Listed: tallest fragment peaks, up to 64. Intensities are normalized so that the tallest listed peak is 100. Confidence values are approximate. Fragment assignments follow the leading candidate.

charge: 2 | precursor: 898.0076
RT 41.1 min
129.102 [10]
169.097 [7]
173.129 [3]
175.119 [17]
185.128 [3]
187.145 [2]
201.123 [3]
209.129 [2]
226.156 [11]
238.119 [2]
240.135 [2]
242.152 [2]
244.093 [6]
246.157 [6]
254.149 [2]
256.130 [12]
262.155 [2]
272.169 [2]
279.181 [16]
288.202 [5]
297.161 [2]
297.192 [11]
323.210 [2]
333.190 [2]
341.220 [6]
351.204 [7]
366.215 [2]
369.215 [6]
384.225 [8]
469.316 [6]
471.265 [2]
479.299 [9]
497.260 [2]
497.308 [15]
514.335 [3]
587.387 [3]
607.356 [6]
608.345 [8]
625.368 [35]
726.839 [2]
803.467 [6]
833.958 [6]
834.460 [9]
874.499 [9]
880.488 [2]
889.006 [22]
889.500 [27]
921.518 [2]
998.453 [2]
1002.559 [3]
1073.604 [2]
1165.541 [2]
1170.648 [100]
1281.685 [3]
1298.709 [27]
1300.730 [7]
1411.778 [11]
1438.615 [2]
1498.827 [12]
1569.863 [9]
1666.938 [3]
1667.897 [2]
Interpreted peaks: 175.119 is y1, 288.202 is y2, 587.387 is y5, 803.467 is y7, 874.499 is y8, 1002.559 is y9, 1073.604 is y10, 1170.648 is y11, 1298.709 is y12, 1411.778 is y13, 1498.827 is y14, 1569.863 is y15, 833.958 is y16++, 226.156 is b2, 297.192 is b3, 384.225 is b4, 497.308 is b5, 625.368 is b6, 921.518 is b9, 469.316 is y4-NH3, 1281.685 is y12-NH3, 209.129 is b2-NH3, 279.181 is b3-H2O, 366.215 is b4-H2O, 479.299 is b5-H2O, 607.356 is b6-H2O, 608.345 is b6-NH3, 889.006 is precursor-H2O++, 889.500 is precursor-NH3++, 169.097 is int(PA), 173.129 is int(SI-CO), 201.123 is int(SI), 238.119 is int(PAS-H2O), 242.152 is int(IQ), 256.130 is int(PAS), 369.215 is int(PASI), 834.460 is y16++ isotope
Putative peptide: KPASIQPAQASETVVLR (99%)
Mods: none
Error: +0.4 ppm
Backbone bonds with an ion: 13 of 16
Source protein: Aminopeptidase (MXAN_6822, Q1CXD4)
Taxon: Myxococcus xanthus

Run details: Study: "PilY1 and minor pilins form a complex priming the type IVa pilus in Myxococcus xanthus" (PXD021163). Species sampled: Myxococcus xanthus DK 1622. The sample: strain: DK1622 derivative. Peptides were generated by digestion with trypsin. Acquisition was done on Q Exactive.